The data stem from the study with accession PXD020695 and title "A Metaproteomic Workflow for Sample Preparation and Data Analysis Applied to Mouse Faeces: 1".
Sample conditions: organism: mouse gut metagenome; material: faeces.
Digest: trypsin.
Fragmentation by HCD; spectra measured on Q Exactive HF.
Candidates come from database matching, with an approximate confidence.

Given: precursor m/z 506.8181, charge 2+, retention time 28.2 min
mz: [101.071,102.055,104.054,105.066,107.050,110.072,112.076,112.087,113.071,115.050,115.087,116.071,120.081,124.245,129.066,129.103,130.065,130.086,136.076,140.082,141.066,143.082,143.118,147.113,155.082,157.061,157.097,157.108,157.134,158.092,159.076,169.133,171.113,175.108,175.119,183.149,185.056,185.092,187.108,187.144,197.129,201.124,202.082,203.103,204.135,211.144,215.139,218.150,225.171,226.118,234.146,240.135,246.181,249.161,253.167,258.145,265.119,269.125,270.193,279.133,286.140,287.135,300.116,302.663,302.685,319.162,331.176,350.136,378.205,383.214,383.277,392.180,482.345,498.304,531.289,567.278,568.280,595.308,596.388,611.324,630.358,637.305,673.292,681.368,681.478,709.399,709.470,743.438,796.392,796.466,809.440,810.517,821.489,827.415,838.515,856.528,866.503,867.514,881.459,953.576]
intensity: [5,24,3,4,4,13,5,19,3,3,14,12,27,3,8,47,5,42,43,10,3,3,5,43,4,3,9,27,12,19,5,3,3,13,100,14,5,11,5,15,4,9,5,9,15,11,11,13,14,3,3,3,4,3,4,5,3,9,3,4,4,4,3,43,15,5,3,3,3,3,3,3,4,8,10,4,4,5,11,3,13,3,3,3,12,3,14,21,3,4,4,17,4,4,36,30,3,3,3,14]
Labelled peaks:
ion	m/z
E immonium	102.055
R-NH3 immonium	112.087
y1-H2O	157.108
y1-NH3	158.092
y1	175.119
b2-NH3	253.167
b2	270.193
y2-NH3	287.135
b3	383.277
b4	482.345
prec-NH3(2+)	498.304
y5	531.289
b6	596.388
y6	630.358
a7	681.478
b7	709.470
y7	743.438
a8	810.517
b8-NH3	821.489
b8	838.515
y8	856.528
Best match: RLIVGGLER 98%
Modified residues: none | Mass error: +2.7 ppm | Bonds covered: 7 of 8 | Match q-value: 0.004